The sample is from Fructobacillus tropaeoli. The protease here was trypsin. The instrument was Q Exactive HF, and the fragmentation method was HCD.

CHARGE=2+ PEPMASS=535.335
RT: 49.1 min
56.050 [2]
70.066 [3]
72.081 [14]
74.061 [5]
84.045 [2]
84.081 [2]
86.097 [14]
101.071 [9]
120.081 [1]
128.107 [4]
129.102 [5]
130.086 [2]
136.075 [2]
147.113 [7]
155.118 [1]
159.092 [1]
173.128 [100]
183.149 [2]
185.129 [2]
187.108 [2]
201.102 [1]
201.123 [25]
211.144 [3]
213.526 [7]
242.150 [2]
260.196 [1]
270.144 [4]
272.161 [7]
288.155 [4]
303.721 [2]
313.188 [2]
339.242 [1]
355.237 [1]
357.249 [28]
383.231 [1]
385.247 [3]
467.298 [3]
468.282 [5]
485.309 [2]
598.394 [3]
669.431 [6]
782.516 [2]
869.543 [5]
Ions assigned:
imm. P 70.066
imm. V 72.081
a1 74.061
imm. Q-NH3 84.045
imm. K-NH3 84.081
imm. L/I 86.097
imm. Q 101.071
y1-H2O 129.102
y1-NH3 130.086
y1 147.113
a2 173.128
internal PL-CO 183.149
internal LA 185.129
internal VS 187.108
b2 201.123
internal PL 211.144
internal LQ 242.150
y2 260.196
b3-H2O 270.144
internal SLA 272.161
b3 288.155
internal ALQ 313.188
y3-H2O 339.242
y3 357.249
b4-H2O 383.231
internal SLAL 385.247
y4-H2O 467.298
y4-NH3 468.282
y4 485.309
y5 598.394
y6 669.431
y7 782.516
y8 869.543
Putative peptide: TVSLALQPLK, probability 99%
Formula: C49H88N12O14 | Precursor neutral mass: 1068.655 Da | Stretches of unproven order: T1-V2